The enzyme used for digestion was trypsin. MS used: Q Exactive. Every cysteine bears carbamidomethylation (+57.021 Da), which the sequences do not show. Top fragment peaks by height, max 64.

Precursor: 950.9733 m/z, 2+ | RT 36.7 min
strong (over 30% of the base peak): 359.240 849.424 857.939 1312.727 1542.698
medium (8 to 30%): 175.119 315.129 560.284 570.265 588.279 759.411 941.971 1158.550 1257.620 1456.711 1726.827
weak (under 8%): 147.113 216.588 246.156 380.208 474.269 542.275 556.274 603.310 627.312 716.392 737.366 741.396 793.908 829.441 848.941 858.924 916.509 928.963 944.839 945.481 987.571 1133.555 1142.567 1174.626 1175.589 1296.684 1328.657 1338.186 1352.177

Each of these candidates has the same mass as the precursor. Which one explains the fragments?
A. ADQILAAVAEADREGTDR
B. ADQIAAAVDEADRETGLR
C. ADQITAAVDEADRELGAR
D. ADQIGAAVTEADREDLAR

D; ADQIGAAVTEADREDLAR. Number of matched b and y ions: 6 for A, 6 for B, 7 for C and 16 for D.

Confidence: 99%
Peak labels:
- 175.119: y1
- 246.156: y2
- 315.129: b3
- 359.240: y3
- 474.269: y4
- 556.274: b6
- 588.279: y10²⁺
- 603.310: y5
- 627.312: b7
- 737.366: y14²⁺
- 741.396: y6-H2O
- 759.411: y6
- 793.908: y15²⁺
- 848.941: y16-H2O²⁺
- 849.424: y16-NH3²⁺
- 857.939: y16²⁺
- 941.971: precursor-H2O²⁺
- 945.481: y8
- 1158.550: y10-NH3
- 1257.620: y11-NH3
- 1328.657: y12-NH3
- 1456.711: y14-NH3
- 1542.698: b15
- 1726.827: b17